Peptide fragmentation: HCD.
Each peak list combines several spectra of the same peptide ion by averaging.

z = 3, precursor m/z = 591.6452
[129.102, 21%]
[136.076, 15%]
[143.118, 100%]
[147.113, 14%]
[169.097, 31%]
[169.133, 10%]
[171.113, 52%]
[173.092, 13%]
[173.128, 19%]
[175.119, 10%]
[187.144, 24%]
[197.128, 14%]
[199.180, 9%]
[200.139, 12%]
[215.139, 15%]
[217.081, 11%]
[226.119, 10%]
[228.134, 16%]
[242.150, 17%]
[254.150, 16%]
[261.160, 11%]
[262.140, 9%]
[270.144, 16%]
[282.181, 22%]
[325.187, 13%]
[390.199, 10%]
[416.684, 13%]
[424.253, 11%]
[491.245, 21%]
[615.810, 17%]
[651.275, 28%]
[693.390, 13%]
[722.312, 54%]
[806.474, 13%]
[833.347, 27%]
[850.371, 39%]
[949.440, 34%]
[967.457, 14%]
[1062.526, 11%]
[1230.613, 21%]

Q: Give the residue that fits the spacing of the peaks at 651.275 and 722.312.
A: A gap of 71.037 fits alanine (A), residue mass 71.037.

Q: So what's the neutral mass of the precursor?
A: Multiplying (m/z − 1.00728) by 3 gives a neutral mass of 1771.914 Da.

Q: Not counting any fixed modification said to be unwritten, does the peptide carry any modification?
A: Yes, the following: carbamidomethylation on C13.

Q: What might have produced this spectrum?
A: GIATVTPAIVQAC[Carbamidomethyl]TQDK - very strong, 99%

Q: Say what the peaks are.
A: y_1-H2O+ at 129.102, a_2+ at 143.118, y_1+ at 147.113, int PA at 169.097, b_2+ at 171.113, int AT at 173.092, int VQ-CO at 200.139, int VQ at 228.134, b_3+ at 242.150, y_2+ at 262.140, int TPA at 270.144, int PAI at 282.181, b_4-H2O+ at 325.187, y_3+ at 390.199, y_7-H2O++ at 416.684, b_5-H2O+ at 424.253, y_4+ at 491.245, y_11++ at 615.810, y_5+ at 651.275, b_8-H2O+ at 693.390, y_6+ at 722.312, b_9-H2O+ at 806.474, y_7-NH3+ at 833.347, y_7+ at 850.371, y_8+ at 949.440, y_9+ at 1062.526, y_11+ at 1230.613

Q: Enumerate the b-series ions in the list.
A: b2 and b3.

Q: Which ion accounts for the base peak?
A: Peak m/z 143.118 -> a_2+: the first 2 residues (GI), charge 1+, minus CO.

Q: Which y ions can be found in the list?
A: y1, y2, y3, y4, y5, y6, y7, y8, y9 and y11.